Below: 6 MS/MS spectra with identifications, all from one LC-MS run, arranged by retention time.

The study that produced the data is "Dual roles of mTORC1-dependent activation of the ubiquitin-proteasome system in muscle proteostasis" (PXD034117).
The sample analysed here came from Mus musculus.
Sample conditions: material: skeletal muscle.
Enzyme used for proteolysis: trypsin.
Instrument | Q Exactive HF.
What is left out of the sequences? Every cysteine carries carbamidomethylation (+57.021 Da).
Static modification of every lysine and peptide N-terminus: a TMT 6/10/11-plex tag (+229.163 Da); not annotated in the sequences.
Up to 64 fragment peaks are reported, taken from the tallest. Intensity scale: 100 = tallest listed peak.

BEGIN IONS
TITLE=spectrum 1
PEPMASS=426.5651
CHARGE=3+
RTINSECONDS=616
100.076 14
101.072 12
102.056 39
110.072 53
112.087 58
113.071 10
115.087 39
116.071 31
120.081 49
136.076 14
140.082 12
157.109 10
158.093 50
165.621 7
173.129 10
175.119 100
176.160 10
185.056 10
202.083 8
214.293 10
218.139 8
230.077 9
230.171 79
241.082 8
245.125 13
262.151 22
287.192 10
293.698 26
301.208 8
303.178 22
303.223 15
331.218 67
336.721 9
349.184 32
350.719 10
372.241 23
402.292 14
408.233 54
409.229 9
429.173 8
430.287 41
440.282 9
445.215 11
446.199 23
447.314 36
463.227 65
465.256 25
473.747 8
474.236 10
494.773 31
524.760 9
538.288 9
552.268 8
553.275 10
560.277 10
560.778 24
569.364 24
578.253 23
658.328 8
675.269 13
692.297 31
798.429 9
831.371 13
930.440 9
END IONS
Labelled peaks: y1 175.119; y2 262.151; y3 349.184; y4 463.227; y5 578.253; y6 692.297; y8^2 474.236; b1 331.218; b2 430.287; b3^2 293.698; b4^2 350.719; b5^2 408.233; b6^2 465.256; y1-H2O 157.109; y1-NH3 158.093; y2-NH3 245.125; y4-H2O 445.215; y4-NH3 446.199; y6-NH3 675.269; y7-NH3 831.371; y8-NH3 930.440; b3-NH3 569.364; b5-NH3 798.429; a1 303.223; a2 402.292; internal-NS 202.083; internal-ND 230.077; R-NH3 immonium 112.087; cleaved tag 230.171
Candidate sequences:
1) TVRNDNSSR: 0.99

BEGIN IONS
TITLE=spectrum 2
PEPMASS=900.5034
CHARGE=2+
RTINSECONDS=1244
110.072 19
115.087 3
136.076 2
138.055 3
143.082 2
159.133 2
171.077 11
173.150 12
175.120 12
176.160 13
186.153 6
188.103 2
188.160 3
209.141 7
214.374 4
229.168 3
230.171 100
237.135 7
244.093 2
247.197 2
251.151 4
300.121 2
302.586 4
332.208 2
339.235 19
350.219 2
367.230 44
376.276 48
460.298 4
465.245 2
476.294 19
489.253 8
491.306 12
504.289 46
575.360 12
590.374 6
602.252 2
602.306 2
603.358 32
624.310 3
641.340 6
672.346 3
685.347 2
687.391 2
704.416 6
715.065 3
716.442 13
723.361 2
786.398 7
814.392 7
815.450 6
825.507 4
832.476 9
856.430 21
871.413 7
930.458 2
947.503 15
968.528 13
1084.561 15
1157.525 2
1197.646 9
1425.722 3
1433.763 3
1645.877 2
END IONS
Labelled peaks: y1 376.276; y2 491.306; y3 590.374; y4 704.416; y5 832.476; y6 947.503; y7 1084.561; y8 1197.646; y10 1433.763; b1 367.230; b2 504.289; b3 603.358; b4 716.442; b6 968.528; y4-NH3 687.391; y5-NH3 815.450; y6-H2O^2 465.245; a1 339.235; a2 476.294; a3 575.360; internal-HV-CO 209.141; internal-HV 237.135; internal-DQ 244.093; internal-LH 251.151; internal-HVL 350.219; H immonium 110.072; cleaved tag 230.171
Candidate sequences:
1) HHVLHDQNVDK: 0.99

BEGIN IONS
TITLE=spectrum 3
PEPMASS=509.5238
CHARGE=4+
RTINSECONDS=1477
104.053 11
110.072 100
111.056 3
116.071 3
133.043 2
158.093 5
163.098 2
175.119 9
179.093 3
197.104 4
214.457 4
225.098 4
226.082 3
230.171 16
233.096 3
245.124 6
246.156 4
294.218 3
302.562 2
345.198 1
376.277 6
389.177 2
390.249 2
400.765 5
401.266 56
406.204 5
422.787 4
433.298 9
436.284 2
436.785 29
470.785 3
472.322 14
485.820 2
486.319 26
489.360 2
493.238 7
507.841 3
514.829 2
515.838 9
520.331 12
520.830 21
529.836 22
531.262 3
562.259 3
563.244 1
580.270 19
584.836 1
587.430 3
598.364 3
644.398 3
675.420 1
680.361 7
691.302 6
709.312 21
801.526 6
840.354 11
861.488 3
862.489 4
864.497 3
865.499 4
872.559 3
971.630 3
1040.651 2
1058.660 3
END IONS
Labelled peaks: y1 175.119; y4 406.204; y5 493.238; y6 580.270; y7 709.312; y8 840.354; b1 587.430; b1^2 294.218; b3 801.526; b3^2 401.266; b4 872.559; b4^2 436.785; b5 971.630; b5^2 486.319; b6 1058.660; b6^2 529.836; b7^2 598.364; y1-NH3 158.093; y2-NH3 245.124; y4-NH3 389.177; y6-H2O 562.259; y6-NH3 563.244; y7-H2O 691.302; b6-H2O 1040.651; b6-H2O^2 520.830; internal-SH-CO 197.104; internal-SH 225.098; M immonium 104.053; H immonium 110.072; cleaved tag 230.171
Candidate sequences:
1) KVDAVSHMESSGSSR: 0.99

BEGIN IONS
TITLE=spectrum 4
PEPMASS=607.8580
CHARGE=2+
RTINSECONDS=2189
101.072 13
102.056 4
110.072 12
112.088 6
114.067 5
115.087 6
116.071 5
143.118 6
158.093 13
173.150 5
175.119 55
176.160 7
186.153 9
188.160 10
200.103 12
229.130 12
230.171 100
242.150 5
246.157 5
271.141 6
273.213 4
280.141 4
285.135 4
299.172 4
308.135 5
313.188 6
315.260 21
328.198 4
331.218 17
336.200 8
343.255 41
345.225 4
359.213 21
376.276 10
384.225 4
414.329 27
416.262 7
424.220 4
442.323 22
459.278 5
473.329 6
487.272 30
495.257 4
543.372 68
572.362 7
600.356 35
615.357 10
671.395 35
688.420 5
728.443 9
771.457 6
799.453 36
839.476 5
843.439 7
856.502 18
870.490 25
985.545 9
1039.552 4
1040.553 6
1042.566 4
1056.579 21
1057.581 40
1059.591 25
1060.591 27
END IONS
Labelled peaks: y1 175.119; y2 246.157; y3 345.225; y4 416.262; y6 615.357; y7 728.443; y8 856.502; b1 359.213; b2 487.272; b3 600.356; b4 671.395; b5 799.453; b6 870.490; y1-NH3 158.093; y2-NH3 229.130; y3-NH3 328.198; y8-NH3 839.476; a1 331.218; a2 459.278; a3 572.362; a5 771.457; internal-AVA 242.150; internal-AQA 271.141; internal-QAV 299.172; internal-QLA 313.188; internal-LAQA 384.225; Q immonium 101.072; E immonium 102.056; R-NH3 immonium 112.088; cleaved tag 230.171
Candidate sequences:
1) EQLAQAVAR: 0.99

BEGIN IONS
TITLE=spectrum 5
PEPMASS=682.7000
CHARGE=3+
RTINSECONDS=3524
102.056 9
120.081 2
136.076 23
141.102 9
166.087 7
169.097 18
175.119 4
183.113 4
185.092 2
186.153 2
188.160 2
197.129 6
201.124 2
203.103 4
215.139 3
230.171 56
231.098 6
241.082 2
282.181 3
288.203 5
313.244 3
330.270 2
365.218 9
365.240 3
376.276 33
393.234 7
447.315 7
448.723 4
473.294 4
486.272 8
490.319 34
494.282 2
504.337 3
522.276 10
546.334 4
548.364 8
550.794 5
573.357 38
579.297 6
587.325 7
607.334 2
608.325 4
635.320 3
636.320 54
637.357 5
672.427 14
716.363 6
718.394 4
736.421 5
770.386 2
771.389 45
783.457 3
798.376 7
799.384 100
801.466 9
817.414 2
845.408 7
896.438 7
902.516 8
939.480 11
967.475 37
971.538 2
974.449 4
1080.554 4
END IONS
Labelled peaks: y1 376.276; y2 490.319; y3 637.357; y4 736.421; b1 393.234; b2 522.276; b3 579.297; b4 636.320; b5 799.384; b6 896.438; b7 967.475; b8 1080.554; y2-NH3 473.294; y3-CH4SO 573.357; y4-CH4SO 672.427; y5-CH4SO 801.466; y6-CH4SO 902.516; a1 365.240; a2 494.282; a4 608.325; a5 771.389; a7 939.480; internal-PA-CO 141.102; internal-PA 169.097; internal-LT-H2O 197.129; internal-TE-CO 203.103; internal-LT 215.139; internal-TE 231.098; internal-PAL 282.181; E immonium 102.056; Y immonium 136.076; cleaved tag 230.171
Candidate sequences:
1) YEGGYPALTEVM[Oxidation]NK: 0.90

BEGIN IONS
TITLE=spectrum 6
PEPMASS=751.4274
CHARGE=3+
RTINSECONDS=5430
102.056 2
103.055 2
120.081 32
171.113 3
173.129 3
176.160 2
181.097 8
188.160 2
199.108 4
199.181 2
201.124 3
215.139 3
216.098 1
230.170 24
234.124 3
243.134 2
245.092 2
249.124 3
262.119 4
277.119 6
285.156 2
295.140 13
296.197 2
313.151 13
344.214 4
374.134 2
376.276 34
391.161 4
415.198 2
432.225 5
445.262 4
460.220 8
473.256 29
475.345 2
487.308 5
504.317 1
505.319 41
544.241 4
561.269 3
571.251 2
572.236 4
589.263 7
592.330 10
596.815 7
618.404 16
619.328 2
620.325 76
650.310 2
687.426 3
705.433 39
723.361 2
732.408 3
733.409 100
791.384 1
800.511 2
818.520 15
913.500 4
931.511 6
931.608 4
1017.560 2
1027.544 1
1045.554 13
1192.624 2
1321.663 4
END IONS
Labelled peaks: y1 376.276; y2 505.319; y3 618.404; y4 705.433; y5 818.520; y6 931.608; b1 344.214; b2 473.256; b3 620.325; b4 733.409; b6 931.511; b7 1045.554; b8 1192.624; b9 1321.663; y2-H2O 487.308; y4-H2O 687.426; y5-H2O 800.511; b6-H2O 913.500; b7-H2O 1027.544; a2 445.262; a3 592.330; a7 1017.560; internal-PT-CO 171.113; internal-LS-CO 173.129; internal-PT-H2O 181.097; internal-PT 199.108; internal-LS 201.124; internal-EI-CO 215.139; internal-TN 216.098; internal-NF-CO 234.124; internal-EI 243.134; internal-EF-CO 249.124; internal-NF 262.119; internal-EF 277.119; internal-PTN-H2O 295.140; internal-PTN 313.151; internal-NFE 391.161; internal-PTNF 460.220; internal-PTNFE 589.263; E immonium 102.056; F immonium 120.081; cleaved tag 230.170
Candidate sequences:
1) NEFIPTNFEILSLEK: 0.99